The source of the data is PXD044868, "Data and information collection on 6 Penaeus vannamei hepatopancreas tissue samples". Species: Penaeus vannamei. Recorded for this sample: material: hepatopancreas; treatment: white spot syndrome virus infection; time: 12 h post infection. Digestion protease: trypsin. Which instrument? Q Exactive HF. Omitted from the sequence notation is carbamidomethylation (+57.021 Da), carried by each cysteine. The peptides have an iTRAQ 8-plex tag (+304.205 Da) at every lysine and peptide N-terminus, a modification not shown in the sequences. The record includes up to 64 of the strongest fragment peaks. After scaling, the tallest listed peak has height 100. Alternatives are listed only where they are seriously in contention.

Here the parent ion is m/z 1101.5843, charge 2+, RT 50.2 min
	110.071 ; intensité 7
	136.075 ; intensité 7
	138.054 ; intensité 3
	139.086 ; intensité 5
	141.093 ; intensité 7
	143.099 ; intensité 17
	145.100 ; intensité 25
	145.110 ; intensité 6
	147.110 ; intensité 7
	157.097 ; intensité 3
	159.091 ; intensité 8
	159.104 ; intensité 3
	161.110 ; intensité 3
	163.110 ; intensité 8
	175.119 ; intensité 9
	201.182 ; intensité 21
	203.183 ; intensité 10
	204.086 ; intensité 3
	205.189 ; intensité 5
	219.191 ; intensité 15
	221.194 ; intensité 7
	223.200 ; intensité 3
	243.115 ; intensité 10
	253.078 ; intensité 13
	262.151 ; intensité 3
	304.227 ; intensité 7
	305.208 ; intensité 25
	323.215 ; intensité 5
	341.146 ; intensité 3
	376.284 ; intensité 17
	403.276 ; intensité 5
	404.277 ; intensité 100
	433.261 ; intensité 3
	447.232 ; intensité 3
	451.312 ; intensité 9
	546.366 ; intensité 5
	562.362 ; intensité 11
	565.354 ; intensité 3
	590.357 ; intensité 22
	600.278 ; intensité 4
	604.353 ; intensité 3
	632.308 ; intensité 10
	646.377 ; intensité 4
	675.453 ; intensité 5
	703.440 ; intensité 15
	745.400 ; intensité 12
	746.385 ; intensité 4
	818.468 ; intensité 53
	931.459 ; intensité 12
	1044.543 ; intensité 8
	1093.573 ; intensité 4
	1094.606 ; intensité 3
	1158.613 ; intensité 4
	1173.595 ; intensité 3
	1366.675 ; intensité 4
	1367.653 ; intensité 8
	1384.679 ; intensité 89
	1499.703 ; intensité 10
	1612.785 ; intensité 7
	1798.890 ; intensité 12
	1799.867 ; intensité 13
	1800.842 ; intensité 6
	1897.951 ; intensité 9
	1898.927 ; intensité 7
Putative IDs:
1. VWLDPNEIGEIGQANSR | probable, 90%
Mods: only the fixed ones | Chemical formula: C89[13C]7H152N27[15N]O31 | Theoretical neutral mass: 2201.1383 Da | Matched intensity: 58% | Backbone bonds with an ion: 12 of 16 | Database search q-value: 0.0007 | Protein's organism: Penaeus vannamei
Peak assignments:
404.277  b1
1384.679  y13
818.468  b4
590.357  b2
376.284  a1
703.440  b3
931.459  y9
745.400  y7
1798.890  y16
562.362  a2
632.308  y6
1499.703  y14
175.119  y1
1044.543  y10
1367.653  y13-NH3
159.091  W immonium
1612.785  y15
675.453  a3
1366.675  y13-H2O
1158.613  b7
447.232  y4
341.146  int(PNE)
262.151  y2
1173.595  y11